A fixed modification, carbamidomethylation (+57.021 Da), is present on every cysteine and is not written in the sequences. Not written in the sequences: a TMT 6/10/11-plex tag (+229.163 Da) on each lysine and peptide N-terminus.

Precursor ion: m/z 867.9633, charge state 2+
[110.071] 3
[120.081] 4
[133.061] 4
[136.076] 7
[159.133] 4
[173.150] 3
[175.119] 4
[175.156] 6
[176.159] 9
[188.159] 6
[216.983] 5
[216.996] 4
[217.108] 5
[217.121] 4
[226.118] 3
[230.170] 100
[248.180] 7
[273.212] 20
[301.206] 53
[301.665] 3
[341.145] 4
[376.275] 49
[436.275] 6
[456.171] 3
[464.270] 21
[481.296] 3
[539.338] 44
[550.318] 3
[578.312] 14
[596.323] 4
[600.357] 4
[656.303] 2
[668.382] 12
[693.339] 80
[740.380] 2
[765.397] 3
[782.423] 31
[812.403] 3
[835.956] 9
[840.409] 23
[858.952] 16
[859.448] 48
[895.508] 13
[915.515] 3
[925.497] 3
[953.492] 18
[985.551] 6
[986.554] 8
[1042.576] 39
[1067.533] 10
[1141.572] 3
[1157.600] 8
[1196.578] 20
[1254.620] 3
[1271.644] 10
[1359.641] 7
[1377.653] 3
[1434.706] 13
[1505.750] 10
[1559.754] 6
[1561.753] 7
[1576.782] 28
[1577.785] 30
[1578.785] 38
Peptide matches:
- AYNDFINEYK 99%
PTMs: only the fixed ones; Monoisotopic mass: 1733.9030 Da; Precursor mass error: +5.2 ppm; Share of listed intensity explained: 73%; Bond coverage: 9 of 9; Neutral mass: 1733.912 Da; Residues the ladder does not order: none
Peak annotations: 120.081 -> imm F; 136.076 -> imm Y; 230.170 -> cleaved tag; 273.212 -> a1; 301.206 -> b1; 376.275 -> y1; 436.275 -> a2; 464.270 -> b2; 539.338 -> y2; 550.318 -> a3; 578.312 -> b3; 668.382 -> y3; 693.339 -> b4; 765.397 -> y4-17; 782.423 -> y4; 840.409 -> b5; 858.952 -> parent-18^2; 859.448 -> parent-17^2; 895.508 -> y5; 925.497 -> a6; 953.492 -> b6; 1042.576 -> y6; 1067.533 -> b7; 1157.600 -> y7; 1196.578 -> b8; 1254.620 -> y8-17; 1271.644 -> y8; 1359.641 -> b9; 1434.706 -> y9

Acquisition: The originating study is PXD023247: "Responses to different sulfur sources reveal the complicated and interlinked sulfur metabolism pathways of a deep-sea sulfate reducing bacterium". Sample from Oceanidesulfovibrio marinus. Sample details: run type: fraction series; strain: CS1; material: cells. Proteolysis: trypsin. Acquisition: HCD on Q Exactive Plus.